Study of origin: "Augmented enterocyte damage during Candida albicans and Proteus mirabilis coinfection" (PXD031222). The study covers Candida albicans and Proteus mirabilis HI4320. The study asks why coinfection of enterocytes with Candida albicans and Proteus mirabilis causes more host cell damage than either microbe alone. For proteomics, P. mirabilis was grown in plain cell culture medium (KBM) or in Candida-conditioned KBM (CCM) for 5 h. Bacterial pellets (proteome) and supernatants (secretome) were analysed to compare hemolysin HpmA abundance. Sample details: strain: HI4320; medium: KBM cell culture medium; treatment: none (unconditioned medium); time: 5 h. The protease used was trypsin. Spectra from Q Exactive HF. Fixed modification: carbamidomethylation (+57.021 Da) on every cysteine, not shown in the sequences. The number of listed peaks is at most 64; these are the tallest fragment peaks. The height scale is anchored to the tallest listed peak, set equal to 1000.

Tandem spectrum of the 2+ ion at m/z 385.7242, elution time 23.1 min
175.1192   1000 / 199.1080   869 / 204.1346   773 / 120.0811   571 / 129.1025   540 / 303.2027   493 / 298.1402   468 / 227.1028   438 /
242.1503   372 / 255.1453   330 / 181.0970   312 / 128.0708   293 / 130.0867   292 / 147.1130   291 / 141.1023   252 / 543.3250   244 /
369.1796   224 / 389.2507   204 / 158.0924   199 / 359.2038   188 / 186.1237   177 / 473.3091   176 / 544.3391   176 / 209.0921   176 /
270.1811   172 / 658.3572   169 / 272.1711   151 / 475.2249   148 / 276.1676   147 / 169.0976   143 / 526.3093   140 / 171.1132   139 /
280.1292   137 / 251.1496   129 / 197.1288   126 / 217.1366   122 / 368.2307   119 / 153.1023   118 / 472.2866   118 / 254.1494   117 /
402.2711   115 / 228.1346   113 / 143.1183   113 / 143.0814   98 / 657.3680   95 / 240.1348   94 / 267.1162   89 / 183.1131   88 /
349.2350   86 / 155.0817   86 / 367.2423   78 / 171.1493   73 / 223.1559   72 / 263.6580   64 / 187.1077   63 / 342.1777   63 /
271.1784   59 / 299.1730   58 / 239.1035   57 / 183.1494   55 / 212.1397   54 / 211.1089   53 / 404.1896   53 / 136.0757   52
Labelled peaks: y1 +K (147.11); y2 +G (204.13); y3 +V (303.20); y4 +V (402.27); y5 +A (473.31); b2 +[+26.0157]-EA (227.10); b3 +A (298.14); b4 +A (369.18); y1-H2O (129.10); y1-NH3 (130.09); y2-H2O (186.12); y2-NH3 (187.11); b2-H2O (209.09); b3-H2O (280.13); a1 (128.07); a2 (199.11); internal AAV (242.15); internal AVV (270.18)
Top candidate: [+26.0157]-EAAAVVGK - highly likely
Mods: an acetaldehyde adduct on the N-terminus
Monoisotopic mass: 769.4334 Da
Precursor mass error: +0.6 ppm
Share of listed intensity explained: 46%
Bonds covered: 6 of 7
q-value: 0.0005
Protein's organism: Proteus mirabilis
Measured neutral mass: 769.434 Da
Order not shown by the fragments: E1-A2